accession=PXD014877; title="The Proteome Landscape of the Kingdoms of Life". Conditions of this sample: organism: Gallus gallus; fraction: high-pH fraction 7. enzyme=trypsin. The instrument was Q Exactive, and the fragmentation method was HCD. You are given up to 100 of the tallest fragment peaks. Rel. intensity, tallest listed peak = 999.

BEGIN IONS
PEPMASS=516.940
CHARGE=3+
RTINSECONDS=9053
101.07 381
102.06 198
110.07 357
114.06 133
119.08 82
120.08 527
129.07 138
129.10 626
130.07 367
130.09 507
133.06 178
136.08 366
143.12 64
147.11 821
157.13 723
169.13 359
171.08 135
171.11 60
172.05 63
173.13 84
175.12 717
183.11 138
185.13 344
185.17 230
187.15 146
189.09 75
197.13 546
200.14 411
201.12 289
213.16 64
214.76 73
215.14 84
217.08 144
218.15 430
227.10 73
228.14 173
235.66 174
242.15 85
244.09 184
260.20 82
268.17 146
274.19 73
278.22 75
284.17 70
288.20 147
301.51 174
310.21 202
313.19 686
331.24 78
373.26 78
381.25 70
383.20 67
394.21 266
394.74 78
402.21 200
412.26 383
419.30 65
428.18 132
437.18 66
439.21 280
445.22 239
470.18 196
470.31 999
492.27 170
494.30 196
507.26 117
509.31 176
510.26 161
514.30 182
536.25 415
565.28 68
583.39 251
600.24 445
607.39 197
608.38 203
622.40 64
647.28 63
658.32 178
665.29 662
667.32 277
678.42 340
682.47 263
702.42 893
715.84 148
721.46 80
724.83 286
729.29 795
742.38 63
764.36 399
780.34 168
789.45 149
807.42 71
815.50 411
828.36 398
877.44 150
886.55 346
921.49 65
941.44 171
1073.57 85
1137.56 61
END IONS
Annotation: {"175.12": "y1+ +R", "437.18": "y3+ +M(+15.99)D", "600.24": "y4+ +Y", "729.29": "y5+ +E", "828.36": "y6+ +V", "941.44": "y7+ +L", "1137.56": "y9+ +PV", "185.13": "b2+ +AL", "313.19": "b3+ +Q", "412.26": "b4+ +V", "509.31": "b5+ +P", "608.38": "b6+ +V", "721.46": "b7+ +L", "536.25": "y4-CH4SO+", "665.29": "y5-CH4SO+", "764.36": "y6-CH4SO+", "877.44": "y7-CH4SO+", "1073.57": "y9-CH4SO+", "157.13": "a2+", "310.21": "internal PVL", "101.07": "imm. Q", "102.06": "imm. E", "136.08": "imm. Y"}
Putative peptide: ALQVPVLVEYM(+15.99)DR (99%)
Source protein: ubiquitinyl hydrolase 1 (OTUB1, A0A8V0X5G9)
Observed mass: 1547.798 Da
Order taken from the database: A1-L2, M11-D12